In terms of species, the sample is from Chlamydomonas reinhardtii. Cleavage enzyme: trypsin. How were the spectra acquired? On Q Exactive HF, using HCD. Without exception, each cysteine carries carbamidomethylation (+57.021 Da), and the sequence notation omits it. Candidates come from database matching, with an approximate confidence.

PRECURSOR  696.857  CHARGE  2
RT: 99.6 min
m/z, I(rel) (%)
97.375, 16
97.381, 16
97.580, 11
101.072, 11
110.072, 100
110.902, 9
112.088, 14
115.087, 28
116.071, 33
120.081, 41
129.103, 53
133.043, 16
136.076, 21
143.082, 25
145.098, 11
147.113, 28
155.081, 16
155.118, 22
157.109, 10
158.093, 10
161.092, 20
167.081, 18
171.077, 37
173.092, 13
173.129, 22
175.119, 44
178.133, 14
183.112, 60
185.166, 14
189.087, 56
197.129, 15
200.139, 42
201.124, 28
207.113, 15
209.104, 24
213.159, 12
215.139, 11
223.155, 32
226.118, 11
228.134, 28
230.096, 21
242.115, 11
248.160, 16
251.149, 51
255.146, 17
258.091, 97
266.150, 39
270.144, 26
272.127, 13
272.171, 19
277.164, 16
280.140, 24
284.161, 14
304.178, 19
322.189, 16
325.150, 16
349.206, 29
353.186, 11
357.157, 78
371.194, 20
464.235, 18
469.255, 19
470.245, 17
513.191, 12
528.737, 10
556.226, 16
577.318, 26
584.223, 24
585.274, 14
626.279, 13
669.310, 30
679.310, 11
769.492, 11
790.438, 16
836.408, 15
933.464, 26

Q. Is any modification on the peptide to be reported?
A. No, none.

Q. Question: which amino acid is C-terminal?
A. Lysine, i.e. K.

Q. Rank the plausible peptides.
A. STVTAPCVLDTTK (99%)

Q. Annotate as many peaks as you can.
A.
189.087	b2
129.103	y1-H2O
171.077	b2-H2O
349.206	y3
147.113	y1
933.464	y8
577.318	y5
270.144	b3-H2O
161.092	a2
371.194	b4-H2O
464.235	y4
133.043	imm(C(cam))
248.160	y2
836.408	y7